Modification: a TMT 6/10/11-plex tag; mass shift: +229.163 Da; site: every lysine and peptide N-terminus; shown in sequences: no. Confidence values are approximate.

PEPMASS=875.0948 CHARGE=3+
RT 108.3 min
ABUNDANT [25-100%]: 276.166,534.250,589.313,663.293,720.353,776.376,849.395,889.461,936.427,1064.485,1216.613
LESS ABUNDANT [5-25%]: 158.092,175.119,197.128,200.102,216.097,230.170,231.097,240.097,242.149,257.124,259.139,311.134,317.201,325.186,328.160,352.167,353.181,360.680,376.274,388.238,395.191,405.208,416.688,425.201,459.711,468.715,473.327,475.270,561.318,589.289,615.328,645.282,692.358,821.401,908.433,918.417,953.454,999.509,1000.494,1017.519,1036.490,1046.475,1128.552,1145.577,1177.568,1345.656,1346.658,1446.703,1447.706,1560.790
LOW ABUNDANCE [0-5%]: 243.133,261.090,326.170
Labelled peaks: 175.119 is y1 +R, 276.166 is y2 +T, 405.208 is y3 +E, 534.250 is y4 +E, 663.293 is y5 +E, 776.376 is y6 +L, 889.461 is y7 +L, 1017.519 is y8 +Q, 1145.577 is y9 +Q, 1216.613 is y10 +A, 1345.656 is y11 +E, 1446.703 is y12 +T, 317.201 is b1 +S, 388.238 is b2 +A, 475.270 is b3 +S, 589.313 is b4 +N, 720.353 is b5 +M, 849.395 is b6 +E, 936.427 is b7 +S, 1064.485 is b8 +Q, 1177.568 is b9 +L, 158.092 is y1-NH3, 259.139 is y2-NH3, 645.282 is y5-H2O, 999.509 is y8-H2O, 1000.494 is y8-NH3, 1128.552 is y9-NH3, 918.417 is b7-H2O, 1046.475 is b8-H2O, 561.318 is a4, 692.358 is a5, 821.401 is a6, 908.433 is a7, 1036.490 is a8, 200.102 is internal-AQ, 216.097 is internal-SQ, 231.097 is internal-TE, 242.149 is internal-QL, 243.133 is internal-LE, 257.124 is internal-QQ, 261.090 is internal-ME, 328.160 is internal-AQQ, 230.170 is intact tag, 1346.658 is y11 13C, 1447.706 is y12 13C
Interpretation: SASNMESQLTEAQQLLEEETR, probability 99%
PTMs: only the fixed ones
Mass error: -0.8 ppm
Backbone bonds with an ion: 20 of 20
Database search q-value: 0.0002
Precursor neutral mass: 2622.263 Da
Residues the ladder does not order: none

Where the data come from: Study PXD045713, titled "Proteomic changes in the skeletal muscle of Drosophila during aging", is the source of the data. Organism: Drosophila melanogaster. Conditions of this sample: run type: fraction series; strain: w1118; material: thorax (skeletal muscle), male; mixed conditions: age 1 week and 8 weeks; fraction: 2. Proteins were proteolysed with trypsin. Measured on Orbitrap Fusion (HCD).